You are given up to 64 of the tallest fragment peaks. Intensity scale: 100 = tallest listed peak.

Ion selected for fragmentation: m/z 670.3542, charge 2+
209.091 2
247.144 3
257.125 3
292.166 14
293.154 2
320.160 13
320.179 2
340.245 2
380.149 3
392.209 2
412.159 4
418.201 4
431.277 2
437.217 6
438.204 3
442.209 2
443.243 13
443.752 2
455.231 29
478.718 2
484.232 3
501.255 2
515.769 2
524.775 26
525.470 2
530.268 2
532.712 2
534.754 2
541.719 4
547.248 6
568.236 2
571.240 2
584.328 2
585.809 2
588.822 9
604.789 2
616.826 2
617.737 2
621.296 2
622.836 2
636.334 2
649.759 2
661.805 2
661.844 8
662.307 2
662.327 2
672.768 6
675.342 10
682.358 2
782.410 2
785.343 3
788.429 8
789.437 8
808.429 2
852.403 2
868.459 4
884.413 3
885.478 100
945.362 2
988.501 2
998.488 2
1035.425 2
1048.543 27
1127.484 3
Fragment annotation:
y3 418.20
y4 547.25
y5 675.34
y6 788.43
y7 885.48
y7 2+ 443.24
y8 1048.54
y8 2+ 524.78
y9 2+ 588.82
b2 292.17
b3 455.23
y7-NH3 868.46
y8-H2O 2+ 515.77
b3-H2O 437.22
b3-NH3 438.20
prec-NH3 2+ 661.84
y6 13C 789.44
Plausible peptides:
#1 YKYPLKENER | 99%
Precursor error: +0.5 ppm; Share of listed intensity explained: 70%; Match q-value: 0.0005; Precursor neutral mass: 1338.694 Da; Stretches of unproven order: N8-R10

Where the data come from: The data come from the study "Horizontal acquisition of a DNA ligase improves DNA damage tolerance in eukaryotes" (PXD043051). Taxon: Adineta vaga. Sample conditions: material: whole animal soluble protein extract. Proteolytic enzyme: trypsin. Which instrument? timsTOF Pro.